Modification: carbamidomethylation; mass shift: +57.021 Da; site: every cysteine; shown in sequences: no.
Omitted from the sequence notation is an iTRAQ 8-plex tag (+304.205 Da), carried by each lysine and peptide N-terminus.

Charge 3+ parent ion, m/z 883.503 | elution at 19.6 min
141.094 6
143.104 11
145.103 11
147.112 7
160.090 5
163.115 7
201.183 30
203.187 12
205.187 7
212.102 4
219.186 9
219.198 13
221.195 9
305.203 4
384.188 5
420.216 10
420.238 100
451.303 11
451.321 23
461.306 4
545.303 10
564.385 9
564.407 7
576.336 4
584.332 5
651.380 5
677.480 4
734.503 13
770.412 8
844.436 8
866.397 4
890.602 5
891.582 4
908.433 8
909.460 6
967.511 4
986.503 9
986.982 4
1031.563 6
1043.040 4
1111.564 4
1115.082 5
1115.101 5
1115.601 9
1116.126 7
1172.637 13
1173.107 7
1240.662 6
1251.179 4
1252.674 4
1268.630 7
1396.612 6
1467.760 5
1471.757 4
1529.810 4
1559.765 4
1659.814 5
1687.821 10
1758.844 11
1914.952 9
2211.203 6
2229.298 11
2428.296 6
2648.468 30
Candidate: DPNRPFPTGQGSEAGVGLLK
Reliability: 0.99
Molecular formula: C103[13C]14H190N32[15N]2O35; Theoretical neutral mass: 2647.4543 Da; Bond coverage: 10 of 19; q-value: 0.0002; Precursor neutral mass: 2647.487 Da; Order not shown by the fragments: P2-F6, P7-G11, S12-E13
Explained peaks:
141.094 6 ?
143.104 11 ?
145.103 11 ?
147.112 7 ?
160.090 5 ?
163.115 7 ?
201.183 30 ?
203.187 12 ?
205.187 7 ?
212.102 4 internal PN
219.186 9 ?
219.198 13 ?
221.195 9 ?
305.203 4 ?
384.188 5 internal PTGQ
420.216 10 ?
420.238 100 b1
451.303 11 ?
451.321 23 y1
461.306 4 ?
545.303 10 ?
564.385 9 ?
564.407 7 y2
576.336 4 ?
584.332 5 ?
651.380 5 ?
677.480 4 y3
734.503 13 y4
770.412 8 b4-NH3
844.436 8 b13^2
866.397 4 ?
890.602 5 y6
891.582 4 ?
908.433 8 b15^2
909.460 6 ?
967.511 4 ?
986.503 9 b17^2
986.982 4 ?
1031.563 6 b6
1043.040 4 b18^2
1111.564 4 b7-NH3
1115.082 5 ?
1115.101 5 y19^2
1115.601 9 y19^2 isotope
1116.126 7 ?
1172.637 13 ?
1173.107 7 ?
1240.662 6 ?
1251.179 4 ?
1252.674 4 ?
1268.630 7 ?
1396.612 6 ?
1467.760 5 ?
1471.757 4 b11
1529.810 4 ?
1559.765 4 ?
1659.814 5 ?
1687.821 10 b13
1758.844 11 b14
1914.952 9 b16
2211.203 6 y19-H2O
2229.298 11 ?
2428.296 6 ?
2648.468 30 prec

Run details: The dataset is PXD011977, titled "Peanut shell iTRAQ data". Sample species: Arachis hypogaea. Sample conditions: run type: fraction series; material: shell; extract: high-pH reversed-phase peptide fraction; itraq channels: mixed treatment conditions. The peptides come from proteins digested with trypsin. Spectrometer: TripleTOF 5600.